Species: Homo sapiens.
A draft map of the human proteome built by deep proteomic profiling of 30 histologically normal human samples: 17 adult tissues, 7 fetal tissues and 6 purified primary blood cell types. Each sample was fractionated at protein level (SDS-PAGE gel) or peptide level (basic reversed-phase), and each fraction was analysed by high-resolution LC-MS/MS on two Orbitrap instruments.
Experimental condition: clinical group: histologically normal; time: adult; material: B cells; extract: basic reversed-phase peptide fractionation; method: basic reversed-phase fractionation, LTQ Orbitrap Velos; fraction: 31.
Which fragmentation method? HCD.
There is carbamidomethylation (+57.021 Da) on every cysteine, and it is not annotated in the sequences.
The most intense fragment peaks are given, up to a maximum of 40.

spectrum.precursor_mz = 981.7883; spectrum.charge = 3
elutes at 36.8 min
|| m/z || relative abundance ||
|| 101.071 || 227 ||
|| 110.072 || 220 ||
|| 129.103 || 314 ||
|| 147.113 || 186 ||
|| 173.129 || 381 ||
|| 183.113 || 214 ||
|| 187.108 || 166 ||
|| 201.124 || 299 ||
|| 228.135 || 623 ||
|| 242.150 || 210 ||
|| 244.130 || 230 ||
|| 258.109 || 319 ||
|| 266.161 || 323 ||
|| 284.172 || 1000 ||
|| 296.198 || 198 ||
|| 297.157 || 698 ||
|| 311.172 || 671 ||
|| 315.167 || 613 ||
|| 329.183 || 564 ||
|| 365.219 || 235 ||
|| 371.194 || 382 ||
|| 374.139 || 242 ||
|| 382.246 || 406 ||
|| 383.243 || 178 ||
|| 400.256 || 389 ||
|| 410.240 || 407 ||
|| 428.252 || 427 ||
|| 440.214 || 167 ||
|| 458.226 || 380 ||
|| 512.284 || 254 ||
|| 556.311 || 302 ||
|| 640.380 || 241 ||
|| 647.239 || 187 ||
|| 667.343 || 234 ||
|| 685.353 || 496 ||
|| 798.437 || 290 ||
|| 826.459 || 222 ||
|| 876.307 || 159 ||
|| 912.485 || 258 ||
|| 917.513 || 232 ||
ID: AGVSLQELNPEM(ox)GTDNDSENWKEVHK, probability 99%
Modified residues: oxidation on M12
Calculated mass: 2942.3352 Da
Mass error: +2.7 ppm
Matched intensity: 90%
Bonds covered: 13 of 25
Protein's organism: Homo sapiens
Measured neutral mass: 2942.343 Da
Fragment matches: y2 284.172, b4-18 297.157, internal SLQ-18 311.172, b3 228.135, b4 315.167, internal SLQ 329.183, b7 685.353, b5 428.252, b5-18 410.240, a5 400.256, internal LQE 371.194, internal SL-28 173.129, internal SLQE 458.226, y2-18 266.161, internal QE 258.109, y1-18 129.103, b6 556.311, internal SL 201.124, b8 798.437, b9 912.485, y4 512.284, internal PEM(ox) 374.139, y5 640.380, b7-18 667.343, internal GVS 244.130, a2 101.071, y6 826.459, Imm-H 110.072, internal SL-18 183.113, internal LQ 242.150, internal PEM(ox)GTD 647.239, y1 147.113, y3 383.243, internal VS 187.108